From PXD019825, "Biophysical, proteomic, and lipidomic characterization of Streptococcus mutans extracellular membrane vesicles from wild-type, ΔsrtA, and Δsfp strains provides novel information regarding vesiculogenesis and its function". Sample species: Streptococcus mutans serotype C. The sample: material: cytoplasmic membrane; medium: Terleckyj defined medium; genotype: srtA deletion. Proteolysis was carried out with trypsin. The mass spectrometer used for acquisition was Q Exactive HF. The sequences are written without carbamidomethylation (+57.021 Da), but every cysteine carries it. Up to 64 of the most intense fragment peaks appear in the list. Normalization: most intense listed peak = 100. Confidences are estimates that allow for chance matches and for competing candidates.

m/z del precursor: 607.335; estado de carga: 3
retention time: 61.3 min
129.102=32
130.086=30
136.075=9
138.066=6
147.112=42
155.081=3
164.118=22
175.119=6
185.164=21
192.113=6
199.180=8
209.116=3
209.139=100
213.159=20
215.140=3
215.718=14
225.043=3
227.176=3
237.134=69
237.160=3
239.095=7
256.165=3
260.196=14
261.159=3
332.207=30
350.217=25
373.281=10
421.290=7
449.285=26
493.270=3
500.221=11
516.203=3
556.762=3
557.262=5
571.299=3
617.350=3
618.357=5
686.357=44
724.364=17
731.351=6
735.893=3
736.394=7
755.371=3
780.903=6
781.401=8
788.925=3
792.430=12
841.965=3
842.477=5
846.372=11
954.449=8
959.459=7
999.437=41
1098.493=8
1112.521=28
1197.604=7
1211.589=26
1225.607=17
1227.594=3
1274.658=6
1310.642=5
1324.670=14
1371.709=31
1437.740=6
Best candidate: HVLVPGLTDRDEDLIK [99%]
Bond coverage: 9 of 15 | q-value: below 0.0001 | Source protein: Pyruvate formate-lyase-activating enzyme (act, O68575) | Location: 180-195 | Neutral mass: 1818.983 Da
Annotated peaks: 129.102 y1-H2O, 130.086 y1-NH3, 147.112 y1, 155.081 internal PG, 185.164 internal VL-CO, 199.180 internal LI-CO, 209.139 a2, 213.159 internal VL, 215.140 internal LT, 227.176 internal LI, 237.134 b2, 260.196 y2, 332.207 b3-H2O, 350.217 b3, 373.281 y3, 421.290 a4, 449.285 b4, 516.203 internal DRDE, 617.350 y5, 686.357 y12²⁺, 724.364 b13²⁺, 735.893 y13²⁺, 780.903 b14²⁺, 781.401 b14²⁺ iso1, 792.430 y14²⁺, 841.965 y15²⁺, 1274.658 y11, 1371.709 y12